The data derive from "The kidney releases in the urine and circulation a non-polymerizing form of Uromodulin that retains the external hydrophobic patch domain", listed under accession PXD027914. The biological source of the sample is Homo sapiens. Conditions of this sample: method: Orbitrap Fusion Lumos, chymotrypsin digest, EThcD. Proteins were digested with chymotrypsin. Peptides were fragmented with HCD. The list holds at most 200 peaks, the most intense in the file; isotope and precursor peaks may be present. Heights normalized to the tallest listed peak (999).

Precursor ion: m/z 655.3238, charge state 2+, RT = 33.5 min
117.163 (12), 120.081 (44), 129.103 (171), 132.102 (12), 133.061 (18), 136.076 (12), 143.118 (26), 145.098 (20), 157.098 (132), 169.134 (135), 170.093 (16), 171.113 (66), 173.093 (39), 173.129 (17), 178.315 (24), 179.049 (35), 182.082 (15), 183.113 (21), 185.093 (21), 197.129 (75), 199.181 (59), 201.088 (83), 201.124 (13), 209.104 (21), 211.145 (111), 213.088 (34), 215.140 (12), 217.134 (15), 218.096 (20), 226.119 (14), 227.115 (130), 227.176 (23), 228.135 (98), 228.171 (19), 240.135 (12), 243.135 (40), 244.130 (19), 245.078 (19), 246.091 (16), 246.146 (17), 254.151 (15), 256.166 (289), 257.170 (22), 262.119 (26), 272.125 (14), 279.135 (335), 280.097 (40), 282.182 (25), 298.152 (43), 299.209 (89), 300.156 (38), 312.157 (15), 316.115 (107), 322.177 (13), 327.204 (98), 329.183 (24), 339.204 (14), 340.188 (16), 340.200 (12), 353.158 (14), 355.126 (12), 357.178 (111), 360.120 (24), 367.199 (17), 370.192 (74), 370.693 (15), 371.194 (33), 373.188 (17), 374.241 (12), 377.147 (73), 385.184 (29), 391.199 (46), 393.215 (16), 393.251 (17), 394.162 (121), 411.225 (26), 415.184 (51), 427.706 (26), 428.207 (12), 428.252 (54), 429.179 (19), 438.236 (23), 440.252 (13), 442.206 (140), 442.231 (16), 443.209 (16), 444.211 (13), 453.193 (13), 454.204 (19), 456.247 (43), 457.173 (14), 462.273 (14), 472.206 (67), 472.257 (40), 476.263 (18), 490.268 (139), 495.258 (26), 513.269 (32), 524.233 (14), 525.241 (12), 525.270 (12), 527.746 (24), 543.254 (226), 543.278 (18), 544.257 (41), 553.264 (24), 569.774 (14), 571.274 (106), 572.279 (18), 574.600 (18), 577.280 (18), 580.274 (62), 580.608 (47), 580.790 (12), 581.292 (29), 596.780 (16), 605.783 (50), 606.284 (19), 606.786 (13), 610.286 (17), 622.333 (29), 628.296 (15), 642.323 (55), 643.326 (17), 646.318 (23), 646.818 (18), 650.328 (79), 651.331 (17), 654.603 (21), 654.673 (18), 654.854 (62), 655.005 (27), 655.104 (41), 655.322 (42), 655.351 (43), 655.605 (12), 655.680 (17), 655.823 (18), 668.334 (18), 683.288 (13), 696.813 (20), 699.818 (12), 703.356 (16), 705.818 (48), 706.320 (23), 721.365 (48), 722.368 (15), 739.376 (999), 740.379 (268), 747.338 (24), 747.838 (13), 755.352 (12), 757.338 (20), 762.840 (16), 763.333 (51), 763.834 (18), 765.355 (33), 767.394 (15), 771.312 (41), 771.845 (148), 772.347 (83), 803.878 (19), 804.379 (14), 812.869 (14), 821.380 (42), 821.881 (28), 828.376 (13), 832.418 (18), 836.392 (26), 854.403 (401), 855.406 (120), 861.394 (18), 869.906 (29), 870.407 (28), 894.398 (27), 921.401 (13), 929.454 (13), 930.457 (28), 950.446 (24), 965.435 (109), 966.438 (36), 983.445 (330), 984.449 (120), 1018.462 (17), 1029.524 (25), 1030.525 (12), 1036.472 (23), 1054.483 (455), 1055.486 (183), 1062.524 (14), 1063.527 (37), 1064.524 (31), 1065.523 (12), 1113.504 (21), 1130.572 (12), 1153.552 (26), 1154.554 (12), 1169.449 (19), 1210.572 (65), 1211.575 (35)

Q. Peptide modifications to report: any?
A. Negative.

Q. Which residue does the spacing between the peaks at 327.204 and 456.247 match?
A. Subtraction gives 129.043, which matches the residue mass of glutamate (E) (129.043).

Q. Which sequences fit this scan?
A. VGVAEDPVTGSAHA (99%)

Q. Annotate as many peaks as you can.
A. 227.12 (y2), 298.15 (y3), 385.18 (y4), 442.21 (y5), 543.25 (y6), 642.32 (y7), 739.38 (y8), 370.19 (y8++), 854.40 (y9), 427.71 (y9++), 983.45 (y10), 1054.48 (y11), 527.75 (y11++), 1153.55 (y12), 577.28 (y12++), 1210.57 (y13), 157.10 (b2), 256.17 (b3), 327.20 (b4), 456.25 (b5), 571.27 (b6), 767.39 (b8), 209.10 (y2-H2O), 721.37 (y8-H2O), 836.39 (y9-H2O), 965.44 (y10-H2O), 1036.47 (y11-H2O), 596.78 (y13-H2O++), 438.24 (b5-H2O), 553.26 (b6-H2O), 129.10 (a2), 228.17 (a3), 299.21 (a4), 428.25 (a5), 543.28 (a6), 646.32 (precursor-H2O++), 655.32 (precursor++), 143.12 (internal VA-CO), 169.13 (internal PV-CO), 171.11 (internal VA), 173.09 (internal AE-CO), 173.13 (internal VT-CO), 183.11 (internal VT-H2O), 185.09 (internal DP-CO), 197.13 (internal PV), 201.09 (internal AE), 201.12 (internal VT), 213.09 (internal DP), 228.14 (internal GVA), 245.08 (internal ED), 300.16 (internal VAE), 312.16 (internal DPV), 316.12 (internal AED), 353.16 (internal GSAH), 357.18 (internal GVAE), 415.18 (internal VAED), 442.23 (internal PVTGS), 513.27 (internal PVTGSA), 257.17 (b3 iso1), 370.69 (y8++ iso1), 428.21 (y9++ iso1), 443.21 (y5 iso1), 544.26 (y6 iso1), 572.28 (b6 iso1), 643.33 (y7 iso1), 646.82 (precursor-H2O++ iso1), 722.37 (y8-H2O iso1), 740.38 (y8 iso1), 855.41 (y9 iso1), 966.44 (y10-H2O iso1), 984.45 (y10 iso1), 1055.49 (y11 iso1), 1154.55 (y12 iso1), 1211.58 (y13 iso1)

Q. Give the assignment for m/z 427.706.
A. The peak at m/z 427.706 is the ion y9++, which here means the last 9 residues (DPVTGSAHA), charge 2+.

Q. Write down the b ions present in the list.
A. b2, b3, b4, b5, b6 and b8.

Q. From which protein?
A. Phenazine biosynthesis-like domain-containing protein (PBLD, P30039), residues 222 to 235.